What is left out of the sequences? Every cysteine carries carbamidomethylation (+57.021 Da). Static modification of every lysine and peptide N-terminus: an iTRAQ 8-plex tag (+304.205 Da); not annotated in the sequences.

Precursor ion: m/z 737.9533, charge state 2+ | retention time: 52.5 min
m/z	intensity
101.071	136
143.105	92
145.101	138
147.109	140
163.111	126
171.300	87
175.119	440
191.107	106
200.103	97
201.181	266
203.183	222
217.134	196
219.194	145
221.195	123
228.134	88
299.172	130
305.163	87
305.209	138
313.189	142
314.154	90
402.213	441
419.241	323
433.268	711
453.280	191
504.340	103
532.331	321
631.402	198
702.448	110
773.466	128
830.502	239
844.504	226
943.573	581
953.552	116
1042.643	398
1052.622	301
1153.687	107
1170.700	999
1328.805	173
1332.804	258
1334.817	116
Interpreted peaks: y1+ +R (175.12), y3+ +PF (419.24), y6+ +QIL (773.47), y7+ +A (844.50), y9+ +VV (1042.64), b1+ +Q (433.27), b2+ +V (532.33), b3+ +V (631.40), b4+ +A (702.45), b5+ +Q (830.50), b6+ +I (943.57), y2-NH3+ (305.16), y3-NH3+ (402.21), a2+ (504.34), AQ internal (200.10), VAQ internal (299.17), AQI internal (313.19), immonium Q (101.07)
Candidate: QVVAQILPFR, probability 99%
PTMs: only the fixed ones
Formula: C62[13C]7H115N18[15N]O16
Calculated mass: 1473.8974 Da
Matched intensity: 53%
Backbone bonds with an ion: 8 of 9
Measured neutral mass: 1473.892 Da
Order taken from the database: P8-F9

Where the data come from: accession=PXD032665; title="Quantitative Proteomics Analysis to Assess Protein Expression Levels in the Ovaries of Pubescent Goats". The specimen is from Capra hircus. Experimental condition: strain: Anhui white goat; material: ovary; itraq mix: prepubertal and pubertal ovaries. The sample was digested using trypsin. MS instrument: Q Exactive HF.